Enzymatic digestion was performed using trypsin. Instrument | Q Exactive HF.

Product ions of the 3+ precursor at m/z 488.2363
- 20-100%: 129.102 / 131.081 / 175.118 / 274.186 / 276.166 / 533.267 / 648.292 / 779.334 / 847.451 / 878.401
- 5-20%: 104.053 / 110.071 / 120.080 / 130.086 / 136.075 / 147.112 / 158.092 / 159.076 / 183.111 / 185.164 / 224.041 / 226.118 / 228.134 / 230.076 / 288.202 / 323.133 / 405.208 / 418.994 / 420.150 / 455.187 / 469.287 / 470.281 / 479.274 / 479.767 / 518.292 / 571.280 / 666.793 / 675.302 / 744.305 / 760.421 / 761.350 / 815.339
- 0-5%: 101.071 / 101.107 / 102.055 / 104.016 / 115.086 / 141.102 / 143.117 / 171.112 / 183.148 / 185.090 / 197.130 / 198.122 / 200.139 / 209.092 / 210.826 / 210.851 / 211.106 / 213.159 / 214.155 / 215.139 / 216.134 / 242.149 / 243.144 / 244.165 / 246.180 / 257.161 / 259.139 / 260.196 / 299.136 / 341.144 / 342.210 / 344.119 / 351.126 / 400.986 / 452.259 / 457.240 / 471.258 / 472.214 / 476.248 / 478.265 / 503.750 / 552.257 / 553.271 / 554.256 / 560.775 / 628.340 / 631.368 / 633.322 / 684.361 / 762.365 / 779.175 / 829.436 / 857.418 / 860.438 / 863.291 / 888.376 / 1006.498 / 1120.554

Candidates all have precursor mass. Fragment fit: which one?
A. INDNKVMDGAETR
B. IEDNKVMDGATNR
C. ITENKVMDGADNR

Pick A, INDNKVMDGAETR.

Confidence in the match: high, 99%
Identified fragments: 101.107 [imm. K], 102.055 [imm. E], 104.053 [imm. M], 158.092 [y1-NH3], 175.118 [y1], 200.139 [a2], 211.106 [b2-NH3], 228.134 [b2], 259.139 [y2-NH3], 276.166 [y2], 342.210 [internal-NKV], 344.119 [internal-NDN], 405.208 [y3], 457.240 [internal-DNKV], 472.214 [internal-NDNK], 476.248 [y4], 503.750 [y9++], 533.267 [y5], 552.257 [y10-NH3++], 560.775 [y10++], 648.292 [y6], 666.793 [y12-NH3++], 675.302 [y12++], 684.361 [b6], 779.334 [y7], 878.401 [y8], 1006.498 [y9]